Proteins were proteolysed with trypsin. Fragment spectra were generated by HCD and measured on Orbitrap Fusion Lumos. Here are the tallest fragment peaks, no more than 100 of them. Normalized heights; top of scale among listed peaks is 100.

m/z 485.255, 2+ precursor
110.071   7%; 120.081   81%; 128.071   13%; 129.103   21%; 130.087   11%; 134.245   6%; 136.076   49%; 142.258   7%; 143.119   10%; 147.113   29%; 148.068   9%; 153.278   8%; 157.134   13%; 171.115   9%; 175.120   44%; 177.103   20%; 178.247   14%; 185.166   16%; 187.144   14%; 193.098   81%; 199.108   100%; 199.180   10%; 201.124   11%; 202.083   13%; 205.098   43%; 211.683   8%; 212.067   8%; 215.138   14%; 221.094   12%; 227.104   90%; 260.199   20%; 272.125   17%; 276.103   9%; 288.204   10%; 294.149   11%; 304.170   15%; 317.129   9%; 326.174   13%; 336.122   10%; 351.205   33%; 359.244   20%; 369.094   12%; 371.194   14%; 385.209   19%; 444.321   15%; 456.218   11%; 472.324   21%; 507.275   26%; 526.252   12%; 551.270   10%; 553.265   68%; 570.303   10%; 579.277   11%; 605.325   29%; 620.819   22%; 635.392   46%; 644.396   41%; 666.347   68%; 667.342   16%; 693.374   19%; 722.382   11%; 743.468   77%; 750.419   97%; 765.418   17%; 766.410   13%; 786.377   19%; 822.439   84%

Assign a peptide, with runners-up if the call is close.
FGVISDGFK
How sure: confident

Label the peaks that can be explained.
120.081: immonium F | 129.103: y1-H2O | 130.087: y1-NH3 | 147.113: y1 | 177.103: a2 | 205.098: b2 | 304.170: b3 | 351.205: y3 | 553.265: y5 | 666.347: y6 | 765.418: y7 | 822.439: y8
Another precursor seems to contribute: GYDYLALR, 2+, precursor 485.75. Ions: 175.120: y1 | 221.094: b2 | 288.204: y2 | 336.122: b3 | 359.244: y3 | 472.324: y4 | 635.392: y5 | 750.419: y6